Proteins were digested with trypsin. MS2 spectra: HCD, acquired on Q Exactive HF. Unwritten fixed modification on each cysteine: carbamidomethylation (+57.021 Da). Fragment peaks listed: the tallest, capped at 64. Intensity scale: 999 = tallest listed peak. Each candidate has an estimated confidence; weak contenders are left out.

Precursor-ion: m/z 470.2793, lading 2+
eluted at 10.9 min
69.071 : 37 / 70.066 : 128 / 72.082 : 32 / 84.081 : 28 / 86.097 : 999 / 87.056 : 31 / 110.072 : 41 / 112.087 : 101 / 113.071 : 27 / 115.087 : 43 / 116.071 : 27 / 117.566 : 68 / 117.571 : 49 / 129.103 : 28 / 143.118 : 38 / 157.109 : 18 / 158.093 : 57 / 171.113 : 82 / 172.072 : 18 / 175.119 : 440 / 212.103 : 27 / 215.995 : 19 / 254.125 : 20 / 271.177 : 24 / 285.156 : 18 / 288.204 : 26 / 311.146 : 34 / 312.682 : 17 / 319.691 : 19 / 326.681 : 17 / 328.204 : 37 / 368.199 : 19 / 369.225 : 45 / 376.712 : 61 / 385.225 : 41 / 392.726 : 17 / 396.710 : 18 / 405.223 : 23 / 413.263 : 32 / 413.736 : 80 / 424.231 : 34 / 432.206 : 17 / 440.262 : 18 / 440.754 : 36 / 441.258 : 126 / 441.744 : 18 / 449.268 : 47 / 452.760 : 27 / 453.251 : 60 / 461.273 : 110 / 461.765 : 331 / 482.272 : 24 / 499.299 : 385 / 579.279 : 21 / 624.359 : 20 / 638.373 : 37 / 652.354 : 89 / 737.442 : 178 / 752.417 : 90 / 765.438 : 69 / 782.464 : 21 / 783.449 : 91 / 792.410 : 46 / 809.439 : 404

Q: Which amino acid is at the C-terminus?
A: That is arginine (R).

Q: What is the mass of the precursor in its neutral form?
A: Neutral mass = 2 × (m/z − 1.00728) = 938.544 Da.

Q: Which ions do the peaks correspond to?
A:
immonium P	70.066
immonium L/I	86.097
immonium N	87.056
immonium R-NH3	112.087
a2	143.118
y1-H2O	157.109
y1-NH3	158.093
b2	171.113
int. GN	172.072
y1	175.119
int. PN	212.103
y2-NH3	271.177
b3	285.156
y2	288.204
y5-NH3²⁺	319.691
b6²⁺	326.681
y5²⁺	328.204
y6-NH3²⁺	376.712
y6²⁺	385.225
y7-NH3²⁺	405.223
a4	413.263
y7²⁺	413.736
b4-NH3	424.231
b4	441.258
precursor-H2O²⁺	461.273
precursor-NH3²⁺	461.765
y4-NH3	482.272
y4	499.299
a6	624.359
y5-NH3	638.373
b6	652.354
a7	737.442
y6-NH3	752.417
b7	765.438
y7-NH3	809.439

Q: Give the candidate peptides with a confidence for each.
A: IGNRPNLR
Estimated probability: 99%
Next best: none found

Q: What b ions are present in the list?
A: b2, b3, b4, b6 and b7.

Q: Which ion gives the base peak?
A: The peak at m/z 86.097 belongs to immonium L/I, i.e. the immonium ion of leucine or isoleucine.

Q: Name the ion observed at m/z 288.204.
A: The ion observed at m/z 288.204 is y2. It represents the last 2 residues (LR), charge 1+.

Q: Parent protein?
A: Serine protease (NITINOP_1488, A0A0S4KRT8), residues 509 to 516.